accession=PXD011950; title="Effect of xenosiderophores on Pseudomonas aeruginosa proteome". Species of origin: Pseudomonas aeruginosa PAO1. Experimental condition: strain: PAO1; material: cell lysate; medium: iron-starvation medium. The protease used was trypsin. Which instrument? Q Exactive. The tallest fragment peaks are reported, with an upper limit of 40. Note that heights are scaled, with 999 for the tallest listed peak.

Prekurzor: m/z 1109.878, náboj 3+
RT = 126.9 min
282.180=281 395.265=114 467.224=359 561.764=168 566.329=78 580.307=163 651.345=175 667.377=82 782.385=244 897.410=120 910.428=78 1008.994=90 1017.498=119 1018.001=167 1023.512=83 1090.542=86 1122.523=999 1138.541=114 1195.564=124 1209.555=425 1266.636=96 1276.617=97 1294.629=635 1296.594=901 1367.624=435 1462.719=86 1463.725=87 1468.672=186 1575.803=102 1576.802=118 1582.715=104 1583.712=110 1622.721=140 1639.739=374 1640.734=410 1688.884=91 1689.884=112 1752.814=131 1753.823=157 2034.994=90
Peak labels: PAL internal at 282.180, PALL internal at 395.265, y(3) at 467.224, y(9)^2 at 561.764, PALLGN internal at 566.329, y(4) at 580.307, y(5) at 651.345, y(6) at 782.385, y(7) at 897.410, b(8) at 910.428, y(19)-NH3^2 at 1008.994, y(19)^2 at 1017.498, y(19)^2 iso1 at 1018.001, b(9) at 1023.512, y(9) at 1122.523, b(10) at 1138.541, b(11) at 1195.564, y(10) at 1209.555, a(12) at 1266.636, b(12)-H2O at 1276.617, b(12) at 1294.629, y(11) at 1296.594, y(12) at 1367.624, b(14) at 1462.719, b(14) iso1 at 1463.725, y(13) at 1468.672, b(15) at 1575.803, b(15) iso1 at 1576.802, y(14) at 1582.715, y(14) iso1 at 1583.712, y(15)-NH3 at 1622.721, y(15) at 1639.739, y(15) iso1 at 1640.734, b(16) at 1688.884, b(16) iso1 at 1689.884, y(16) at 1752.814, y(16) iso1 at 1753.823
Likeliest peptide: GFKVDSFELDGVPALLGNTASSPQDMAIYER (prob. 99%)
Modifications: none; Formula: C147H227N37O49S; Calculated monoisotopic mass: 3326.6129 Da; Bond coverage: 19 of 30; Source protein: Fe(3+)-pyochelin receptor (fptA, P42512); Measured neutral mass: 3326.612 Da